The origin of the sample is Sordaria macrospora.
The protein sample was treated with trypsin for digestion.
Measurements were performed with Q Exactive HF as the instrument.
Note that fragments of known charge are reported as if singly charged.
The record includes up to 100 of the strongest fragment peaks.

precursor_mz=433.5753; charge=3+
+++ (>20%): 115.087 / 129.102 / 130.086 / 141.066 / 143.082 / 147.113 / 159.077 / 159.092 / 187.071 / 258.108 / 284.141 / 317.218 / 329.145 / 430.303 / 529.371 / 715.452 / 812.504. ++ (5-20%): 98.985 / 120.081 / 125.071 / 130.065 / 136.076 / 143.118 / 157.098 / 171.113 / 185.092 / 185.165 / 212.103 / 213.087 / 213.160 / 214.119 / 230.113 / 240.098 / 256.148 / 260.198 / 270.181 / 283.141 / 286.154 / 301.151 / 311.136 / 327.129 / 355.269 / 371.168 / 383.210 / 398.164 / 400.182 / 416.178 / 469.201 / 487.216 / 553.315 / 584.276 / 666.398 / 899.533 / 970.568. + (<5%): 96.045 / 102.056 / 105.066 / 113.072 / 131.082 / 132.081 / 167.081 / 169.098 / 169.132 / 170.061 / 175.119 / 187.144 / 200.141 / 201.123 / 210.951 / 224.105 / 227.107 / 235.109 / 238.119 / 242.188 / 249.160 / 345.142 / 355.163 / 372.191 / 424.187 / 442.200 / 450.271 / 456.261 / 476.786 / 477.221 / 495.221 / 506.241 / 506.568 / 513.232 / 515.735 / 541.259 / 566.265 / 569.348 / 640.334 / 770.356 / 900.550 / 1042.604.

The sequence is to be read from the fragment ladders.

Neutral mass 1297.704 Da (precursor m/z 433.5753, 3+).

y ions in order from the C-terminus, measured from water plus a proton (19.018):
y1 147.113: +128.095 = K
y2 260.198: +113.085 = L/I
y3 317.218: +57.020 = G
y4 430.303: +113.085 = L/I
y5 529.371: +99.068 = V
y6 715.452: +186.081 = W
y7 812.504: +97.052 = P
y8 899.533: +87.029 = S
y9 970.568: +71.035 = A
End of the y ladder to MH+: 328.14 = an unread stretch

b ladder, read from the N-terminal end, beginning with a proton (1.007):
b? 187.071: +186.064 = a gap consistent with W, or A + D, or E + G
b? 258.108: +71.037 = A
b? 329.145: +71.037 = A
b? 400.182: +71.037 = A
b? 487.216: +87.034 = S

What the steps support is <186.064>AAASPWVLGLK; they leave the rest open. L = Leu or Ile.

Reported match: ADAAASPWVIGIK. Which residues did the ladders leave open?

The gap of 186.064 is AD, calculated 186.064.
The peptide's calculated mass is 1297.703 Da.

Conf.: 99%
Fragment annotation: 115.09 int AA-CO, 129.10 y1-H2O, 130.09 y1-NH3, 143.08 int AA, 143.12 int IG-CO, 147.11 y1, 157.10 int SP-CO, 159.08 a2, 159.09 imm W, 167.08 int SP-H2O, 171.11 int IG, 185.09 int SP, 185.17 int VI-CO, 187.07 b2, 213.16 int VI, 214.12 int AAA, 230.11 a3, 240.10 b3-H2O, 242.19 y2-H2O, 258.11 b3, 260.20 y2, 270.18 int VIG, 284.14 int PW, 286.15 int WV, 301.15 a4, 311.14 b4-H2O, 317.22 y3, 329.15 b4, 372.19 a5, 383.21 int PWV, 400.18 b5, 430.30 y4, 450.27 y8²⁺, 456.26 int WVIG, 469.20 b6-H2O, 476.79 y9-H2O²⁺, 487.22 b6, 529.37 y5, 553.32 int PWVIG, 666.40 int PWVIGI, 715.45 y6, 812.50 y7, 899.53 y8, 970.57 y9